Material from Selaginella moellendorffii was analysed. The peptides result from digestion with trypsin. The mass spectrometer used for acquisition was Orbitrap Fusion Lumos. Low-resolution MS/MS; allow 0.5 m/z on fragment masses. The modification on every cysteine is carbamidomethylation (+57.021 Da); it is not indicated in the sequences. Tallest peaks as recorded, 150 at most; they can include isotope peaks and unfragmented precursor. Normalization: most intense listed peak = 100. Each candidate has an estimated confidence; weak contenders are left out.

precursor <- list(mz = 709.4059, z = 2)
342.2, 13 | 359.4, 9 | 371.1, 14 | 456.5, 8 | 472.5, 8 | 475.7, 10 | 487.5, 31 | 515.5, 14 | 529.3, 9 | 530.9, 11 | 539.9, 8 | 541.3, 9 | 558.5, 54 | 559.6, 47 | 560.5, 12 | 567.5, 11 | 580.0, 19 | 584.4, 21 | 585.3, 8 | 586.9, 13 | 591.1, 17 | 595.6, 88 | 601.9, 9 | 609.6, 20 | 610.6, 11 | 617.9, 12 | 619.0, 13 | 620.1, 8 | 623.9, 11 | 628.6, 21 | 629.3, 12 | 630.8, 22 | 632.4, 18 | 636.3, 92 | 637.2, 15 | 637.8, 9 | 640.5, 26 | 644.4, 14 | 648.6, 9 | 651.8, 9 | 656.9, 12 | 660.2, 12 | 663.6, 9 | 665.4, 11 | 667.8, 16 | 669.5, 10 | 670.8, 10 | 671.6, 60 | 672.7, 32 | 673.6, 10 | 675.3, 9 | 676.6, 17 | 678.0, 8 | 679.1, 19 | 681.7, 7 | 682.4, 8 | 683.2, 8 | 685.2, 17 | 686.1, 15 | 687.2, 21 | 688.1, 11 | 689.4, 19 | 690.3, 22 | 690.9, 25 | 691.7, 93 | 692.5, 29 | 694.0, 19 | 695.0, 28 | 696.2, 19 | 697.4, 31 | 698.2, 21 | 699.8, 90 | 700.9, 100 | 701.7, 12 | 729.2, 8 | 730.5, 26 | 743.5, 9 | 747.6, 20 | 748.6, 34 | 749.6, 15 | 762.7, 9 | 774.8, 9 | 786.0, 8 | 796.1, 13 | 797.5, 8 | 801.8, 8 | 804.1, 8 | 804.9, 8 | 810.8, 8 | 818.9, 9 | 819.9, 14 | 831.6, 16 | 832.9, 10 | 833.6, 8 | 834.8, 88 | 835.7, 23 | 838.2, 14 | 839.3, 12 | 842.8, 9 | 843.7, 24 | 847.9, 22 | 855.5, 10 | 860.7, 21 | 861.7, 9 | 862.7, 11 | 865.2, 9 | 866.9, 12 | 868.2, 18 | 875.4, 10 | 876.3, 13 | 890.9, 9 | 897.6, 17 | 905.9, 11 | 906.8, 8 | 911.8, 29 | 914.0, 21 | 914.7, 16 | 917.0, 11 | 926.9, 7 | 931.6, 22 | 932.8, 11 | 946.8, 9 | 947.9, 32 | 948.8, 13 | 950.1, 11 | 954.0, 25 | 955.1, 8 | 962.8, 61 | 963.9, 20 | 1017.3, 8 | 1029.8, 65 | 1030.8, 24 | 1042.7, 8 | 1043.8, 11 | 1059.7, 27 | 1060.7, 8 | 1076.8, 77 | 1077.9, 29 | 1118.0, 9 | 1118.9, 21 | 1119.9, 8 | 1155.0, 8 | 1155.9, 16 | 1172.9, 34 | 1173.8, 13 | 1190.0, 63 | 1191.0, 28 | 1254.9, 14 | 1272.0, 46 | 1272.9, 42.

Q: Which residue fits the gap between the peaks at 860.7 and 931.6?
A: The separation is 70.9, consistent with alanine (A) at residue mass 71.0.

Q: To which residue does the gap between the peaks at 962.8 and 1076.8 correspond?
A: The gap comes to 114.0. The residue that fits is asparagine (N), residue mass 114.0.

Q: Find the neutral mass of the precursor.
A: 1416.797 Da = 2 × (m/z − 1.00728).

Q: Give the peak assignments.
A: 359.4 = y3 | 456.5 = b4 | 487.5 = y4 | 558.5 = y5 | 567.5 = b5-NH3 | 584.4 = b5 | 585.3 = b5 isotope | 595.6 = y10++ | 671.6 = y6 | 672.7 = y6 isotope | 700.9 = p-H2O++ | 747.6 = b6 | 834.8 = y7 | 835.7 = y7 isotope | 860.7 = b7 | 861.7 = b7 isotope | 931.6 = b8 | 932.8 = b8 isotope | 962.8 = y8 | 963.9 = y8 isotope | 1042.7 = b9-NH3 | 1059.7 = b9 | 1060.7 = b9 isotope | 1076.8 = y9 | 1077.9 = y9 isotope | 1155.0 = b10-H2O | 1172.9 = b10 | 1173.8 = b10 isotope | 1190.0 = y10 | 1191.0 = y10 isotope | 1254.9 = b11-NH3 | 1272.0 = b11 | 1272.9 = b11 isotope

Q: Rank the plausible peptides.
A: {"VELNQYLAQLVK": "99%"}